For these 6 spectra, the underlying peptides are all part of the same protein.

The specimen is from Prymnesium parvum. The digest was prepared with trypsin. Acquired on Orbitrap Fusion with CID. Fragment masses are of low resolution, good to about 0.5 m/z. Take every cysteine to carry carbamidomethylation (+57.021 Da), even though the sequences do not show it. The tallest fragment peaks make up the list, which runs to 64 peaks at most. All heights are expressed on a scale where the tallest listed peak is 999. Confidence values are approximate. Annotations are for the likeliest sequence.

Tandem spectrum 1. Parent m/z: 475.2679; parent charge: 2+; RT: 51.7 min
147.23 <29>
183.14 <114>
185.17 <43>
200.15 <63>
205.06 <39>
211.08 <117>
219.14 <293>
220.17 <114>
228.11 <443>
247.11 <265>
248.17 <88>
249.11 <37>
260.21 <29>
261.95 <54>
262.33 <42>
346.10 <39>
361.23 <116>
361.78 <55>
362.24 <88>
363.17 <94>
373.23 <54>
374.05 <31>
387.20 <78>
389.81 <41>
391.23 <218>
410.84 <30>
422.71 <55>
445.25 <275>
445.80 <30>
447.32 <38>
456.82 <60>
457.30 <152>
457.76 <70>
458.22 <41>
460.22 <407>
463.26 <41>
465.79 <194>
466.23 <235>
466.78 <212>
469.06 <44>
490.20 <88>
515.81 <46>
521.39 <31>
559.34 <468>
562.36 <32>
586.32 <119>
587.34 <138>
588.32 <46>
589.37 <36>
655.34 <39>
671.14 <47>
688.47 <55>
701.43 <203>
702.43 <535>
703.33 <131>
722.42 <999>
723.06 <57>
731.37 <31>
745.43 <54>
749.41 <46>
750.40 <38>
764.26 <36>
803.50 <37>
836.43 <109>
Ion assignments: 147.23 y1 | 361.23 y3 | 460.22 y4 | 559.34 y5 | 722.42 y6 | 836.43 y7 | 228.11 b2 | 391.23 b3 | 490.20 b4 | 688.47 b6 | 803.50 b7 | 211.08 b2-NH3 | 373.23 b3-H2O | 200.15 a2 | 363.17 a3 | 466.23 parent-H2O++
Ranked matches:
#1 LNYVVVDK [very high, 99%]

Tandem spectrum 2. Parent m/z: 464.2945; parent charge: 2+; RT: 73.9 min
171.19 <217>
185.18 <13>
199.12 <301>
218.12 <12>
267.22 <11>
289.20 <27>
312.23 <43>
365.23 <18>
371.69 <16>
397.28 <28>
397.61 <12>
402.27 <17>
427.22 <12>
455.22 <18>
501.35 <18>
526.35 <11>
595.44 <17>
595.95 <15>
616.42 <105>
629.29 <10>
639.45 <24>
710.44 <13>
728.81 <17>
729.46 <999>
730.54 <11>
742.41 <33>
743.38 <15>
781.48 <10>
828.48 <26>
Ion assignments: 218.12 y2 | 289.20 y3 | 616.42 y6 | 729.46 y7 | 828.48 y8 | 199.12 b2 | 312.23 b3 | 427.22 b4 | 526.35 b5 | 639.45 b6 | 710.44 b7 | 781.48 b8 | 171.19 a2 | 730.54 y7 iso1
Ranked matches:
#1 VVLDVLAAK [very high, 99%]

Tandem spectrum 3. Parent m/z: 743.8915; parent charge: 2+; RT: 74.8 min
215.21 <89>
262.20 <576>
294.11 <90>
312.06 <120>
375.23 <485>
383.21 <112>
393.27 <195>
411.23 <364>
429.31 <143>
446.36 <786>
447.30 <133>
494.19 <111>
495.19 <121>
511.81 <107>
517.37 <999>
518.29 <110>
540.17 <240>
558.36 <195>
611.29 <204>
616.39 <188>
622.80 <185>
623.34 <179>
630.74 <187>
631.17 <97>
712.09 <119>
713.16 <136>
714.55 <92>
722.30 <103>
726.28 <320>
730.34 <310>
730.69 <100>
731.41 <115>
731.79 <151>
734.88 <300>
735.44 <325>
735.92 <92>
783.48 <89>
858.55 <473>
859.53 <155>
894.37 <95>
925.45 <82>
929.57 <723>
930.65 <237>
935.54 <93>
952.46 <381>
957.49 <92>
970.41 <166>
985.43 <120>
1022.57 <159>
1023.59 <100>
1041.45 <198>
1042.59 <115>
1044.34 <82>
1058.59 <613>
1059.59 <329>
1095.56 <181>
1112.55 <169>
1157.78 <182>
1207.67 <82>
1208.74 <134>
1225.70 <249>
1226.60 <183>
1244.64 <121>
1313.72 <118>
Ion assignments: 262.20 y2 | 375.23 y3 | 446.36 y4 | 517.37 y5 | 616.39 y6 | 730.34 y7 | 858.55 y8 | 929.57 y9 | 1058.59 y10 | 1157.78 y11 | 1244.64 y12 | 429.31 b4 | 558.36 b5 | 970.41 b9 | 1112.55 b11 | 1225.70 b12 | 411.23 b4-H2O | 611.29 b6-H2O | 952.46 b9-H2O | 1095.56 b11-NH3 | 1207.67 b12-H2O | 1208.74 b12-NH3 | 215.21 a2 | 734.88 parent-H2O++ | 447.30 y4 iso1 | 518.29 y5 iso1 | 859.53 y8 iso1 | 930.65 y9 iso1 | 1059.59 y10 iso1 | 1226.60 b12 iso1
Ranked matches:
#1 ELSVEAQNVAALSR [very high, 99%]

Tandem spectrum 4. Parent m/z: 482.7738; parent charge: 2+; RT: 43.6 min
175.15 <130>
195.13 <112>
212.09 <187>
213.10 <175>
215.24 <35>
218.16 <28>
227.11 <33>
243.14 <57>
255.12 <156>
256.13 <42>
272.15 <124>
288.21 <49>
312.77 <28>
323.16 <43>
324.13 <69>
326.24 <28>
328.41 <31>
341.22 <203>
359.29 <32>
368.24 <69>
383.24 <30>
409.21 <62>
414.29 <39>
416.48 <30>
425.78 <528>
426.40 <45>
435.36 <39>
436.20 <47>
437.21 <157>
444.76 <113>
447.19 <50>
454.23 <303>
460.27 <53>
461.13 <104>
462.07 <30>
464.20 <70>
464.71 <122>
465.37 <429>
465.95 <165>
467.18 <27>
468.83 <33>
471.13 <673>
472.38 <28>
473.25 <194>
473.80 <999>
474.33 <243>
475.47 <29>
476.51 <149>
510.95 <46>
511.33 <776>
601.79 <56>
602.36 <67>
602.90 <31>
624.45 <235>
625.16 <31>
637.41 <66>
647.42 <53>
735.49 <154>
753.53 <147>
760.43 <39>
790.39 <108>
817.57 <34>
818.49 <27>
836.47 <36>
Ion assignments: 218.16 y2 | 414.29 y4 | 511.33 y5 | 624.45 y6 | 312.77 y6++ | 753.53 y7 | 425.78 y8++ | 212.09 b2 | 341.22 b3 | 454.23 b4 | 818.49 b8 | 735.49 y7-H2O | 195.13 b2-NH3 | 323.16 b3-H2O | 324.13 b3-NH3 | 436.20 b4-H2O | 437.21 b4-NH3 | 473.80 parent-H2O++
Ranked matches:
#1 NPELPPVAK [very high, 99%]

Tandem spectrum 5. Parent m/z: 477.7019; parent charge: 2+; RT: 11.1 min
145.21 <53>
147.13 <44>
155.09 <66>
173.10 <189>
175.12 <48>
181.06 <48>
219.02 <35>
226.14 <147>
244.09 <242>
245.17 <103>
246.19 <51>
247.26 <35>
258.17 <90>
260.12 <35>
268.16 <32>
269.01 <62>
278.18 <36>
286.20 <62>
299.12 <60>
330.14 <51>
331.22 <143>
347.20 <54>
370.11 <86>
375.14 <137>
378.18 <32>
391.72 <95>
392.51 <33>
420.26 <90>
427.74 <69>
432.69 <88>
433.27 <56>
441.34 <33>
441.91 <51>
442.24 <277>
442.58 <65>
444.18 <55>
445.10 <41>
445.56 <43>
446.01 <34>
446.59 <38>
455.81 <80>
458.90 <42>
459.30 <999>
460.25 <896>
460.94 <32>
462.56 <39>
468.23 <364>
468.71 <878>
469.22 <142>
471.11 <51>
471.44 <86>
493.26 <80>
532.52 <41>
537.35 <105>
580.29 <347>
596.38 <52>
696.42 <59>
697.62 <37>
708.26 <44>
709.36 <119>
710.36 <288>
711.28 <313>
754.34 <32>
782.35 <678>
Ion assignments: 147.13 y1 | 378.18 y3 | 493.26 y4 | 580.29 y5 | 711.28 y6 | 782.35 y7 | 391.72 y7++ | 442.24 y8++ | 173.10 b2 | 244.09 b3 | 375.14 b4 | 155.09 b2-H2O | 226.14 b3-H2O | 444.18 b5-H2O | 468.71 parent-H2O++
Ranked matches:
#1 ATAMSDACK [very high, 99%]

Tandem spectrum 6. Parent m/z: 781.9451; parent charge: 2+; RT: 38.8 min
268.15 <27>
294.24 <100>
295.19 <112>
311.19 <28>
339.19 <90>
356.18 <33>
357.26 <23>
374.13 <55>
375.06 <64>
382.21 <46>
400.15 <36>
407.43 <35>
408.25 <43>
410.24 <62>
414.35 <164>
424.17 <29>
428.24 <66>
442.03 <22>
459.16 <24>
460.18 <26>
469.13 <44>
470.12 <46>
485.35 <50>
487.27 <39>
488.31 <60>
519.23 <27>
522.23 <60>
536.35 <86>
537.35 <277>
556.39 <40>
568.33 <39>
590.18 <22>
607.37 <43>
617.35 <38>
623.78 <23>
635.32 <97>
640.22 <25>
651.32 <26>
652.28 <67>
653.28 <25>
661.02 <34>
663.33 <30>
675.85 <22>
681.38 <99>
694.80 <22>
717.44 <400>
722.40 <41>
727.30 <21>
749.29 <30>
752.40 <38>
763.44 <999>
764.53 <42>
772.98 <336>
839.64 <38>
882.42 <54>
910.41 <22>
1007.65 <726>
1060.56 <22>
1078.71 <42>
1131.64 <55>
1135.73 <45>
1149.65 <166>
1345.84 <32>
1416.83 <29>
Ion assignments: 414.35 y4 | 485.35 y5 | 681.38 y7 | 752.40 y8 | 839.64 y9 | 1007.65 y11 | 1135.73 y12 | 568.33 y12++ | 661.02 y15++ | 717.44 y16++ | 428.24 b5 | 556.39 b6 | 882.42 b10 | 1078.71 b12 | 1149.65 b13 | 1345.84 b15 | 339.19 b4-H2O | 410.24 b5-H2O | 635.32 b7-H2O | 1060.56 b12-H2O | 1131.64 b13-H2O | 400.15 a5 | 772.98 parent-H2O++
Ranked matches:
#1 ELGGAKPASAPVAPVAK [very high, 99%]

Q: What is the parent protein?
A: Uncharacterized protein (AB1Y20_006965, A0AB34J1V7).